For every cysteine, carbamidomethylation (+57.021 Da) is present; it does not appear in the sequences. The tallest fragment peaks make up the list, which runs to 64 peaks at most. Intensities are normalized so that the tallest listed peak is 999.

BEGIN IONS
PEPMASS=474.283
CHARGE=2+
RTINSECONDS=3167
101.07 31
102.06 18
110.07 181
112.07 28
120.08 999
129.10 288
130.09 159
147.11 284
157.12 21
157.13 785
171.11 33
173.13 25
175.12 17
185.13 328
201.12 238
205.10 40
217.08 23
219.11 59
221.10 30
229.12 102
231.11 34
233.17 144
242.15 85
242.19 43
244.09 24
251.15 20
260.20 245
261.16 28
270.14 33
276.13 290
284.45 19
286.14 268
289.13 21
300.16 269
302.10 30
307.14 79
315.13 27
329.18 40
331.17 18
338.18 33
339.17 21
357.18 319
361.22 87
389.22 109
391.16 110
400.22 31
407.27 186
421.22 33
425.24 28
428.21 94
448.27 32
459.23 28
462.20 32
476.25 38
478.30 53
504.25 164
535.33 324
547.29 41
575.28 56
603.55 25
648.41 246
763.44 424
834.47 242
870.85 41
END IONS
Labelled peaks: {"120.08": "imm. F", "129.10": "y(1)-H2O", "130.09": "y(1)-NH3", "147.11": "y(1)", "157.13": "a(2)", "171.11": "internal IG", "185.13": "b(2)", "201.12": "internal DI-CO", "219.11": "internal AF", "229.12": "internal DI", "233.17": "internal FL-CO", "242.15": "internal IGA", "242.19": "y(2)-H2O", "260.20": "y(2)", "261.16": "internal FL", "276.13": "internal GAF", "286.14": "internal DIG", "300.16": "b(3)", "357.18": "internal ADIG", "389.22": "internal IGAF", "407.27": "y(3)", "478.30": "y(4)", "535.33": "y(5)", "648.41": "y(6)", "763.44": "y(7)", "834.47": "y(8)"}
Possible peptides:
1. LADIGAFLK (0.99)
Modifications: none
Monoisotopic mass: 946.5488 Da
Explained intensity: 80%
Backbone bonds with an ion: 8 of 8
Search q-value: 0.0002
Protein: ATP-dependent 6-phosphofructokinase (pfk, S6A5C1)
Precursor neutral mass: 946.551 Da
Stretches of unproven order: none

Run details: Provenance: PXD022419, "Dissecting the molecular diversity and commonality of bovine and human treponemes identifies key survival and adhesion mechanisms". Experimental condition: organism: Treponema pedis; material: cell pellet. Digested with trypsin. Instrument used: Q Exactive.